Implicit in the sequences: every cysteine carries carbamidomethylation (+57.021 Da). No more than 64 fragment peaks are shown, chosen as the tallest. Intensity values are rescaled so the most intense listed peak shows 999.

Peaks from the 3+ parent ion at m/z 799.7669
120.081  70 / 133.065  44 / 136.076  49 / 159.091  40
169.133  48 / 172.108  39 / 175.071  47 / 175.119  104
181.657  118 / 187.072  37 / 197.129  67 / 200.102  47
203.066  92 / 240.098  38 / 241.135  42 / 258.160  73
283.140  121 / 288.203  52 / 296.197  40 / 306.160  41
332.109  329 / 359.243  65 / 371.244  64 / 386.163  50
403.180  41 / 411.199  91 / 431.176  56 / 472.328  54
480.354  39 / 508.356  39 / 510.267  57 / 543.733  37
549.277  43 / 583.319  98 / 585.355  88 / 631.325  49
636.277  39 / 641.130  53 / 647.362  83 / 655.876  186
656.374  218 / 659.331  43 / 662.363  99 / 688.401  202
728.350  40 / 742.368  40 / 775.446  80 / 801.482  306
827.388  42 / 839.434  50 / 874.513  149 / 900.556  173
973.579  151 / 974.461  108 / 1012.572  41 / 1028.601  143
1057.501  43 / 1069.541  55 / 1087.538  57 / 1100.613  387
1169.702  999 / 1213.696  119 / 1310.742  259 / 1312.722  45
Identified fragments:
175.119 → y1
283.140 → int PGQ
288.203 → y2
359.243 → y3
411.199 → int PGQQ
472.328 → y4
510.267 → int PGQQV
631.325 → a8
647.362 → y12-NH3++
655.876 → y12++
656.374 → y12++ 13C
659.331 → b8
688.401 → y6
728.350 → b9-H2O
801.482 → y7
900.556 → y8
974.461 → b11
1028.601 → y9
1069.541 → b12-H2O
1087.538 → b12
1213.696 → y11
1310.742 → y12
Possible peptides: {"IAGSGAMASVELPGQQVLSELAIR": 0.99}
PTMs: none
Formula: C103H177N29O34S
Calculated monoisotopic mass: 2396.2733 Da
Precursor error: +2.3 ppm
Share of listed intensity explained: 39%
Bonds covered: 12 of 23
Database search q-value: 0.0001
From protein: Mycolipanoate synthase (msl3, A0A089QRB9)
Protein positions: 658-681
Protein's organism: Mycobacterium tuberculosis
Measured neutral mass: 2396.279 Da
Order not fixed by the main ion series: I1-A8, S9-E11, G14-Q15, S19-E20

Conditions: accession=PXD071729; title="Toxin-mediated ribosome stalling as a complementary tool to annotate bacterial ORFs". Origin (species): Mycobacterium tuberculosis H37Rv. Protease used: trypsin. Spectrometer: Orbitrap Eclipse.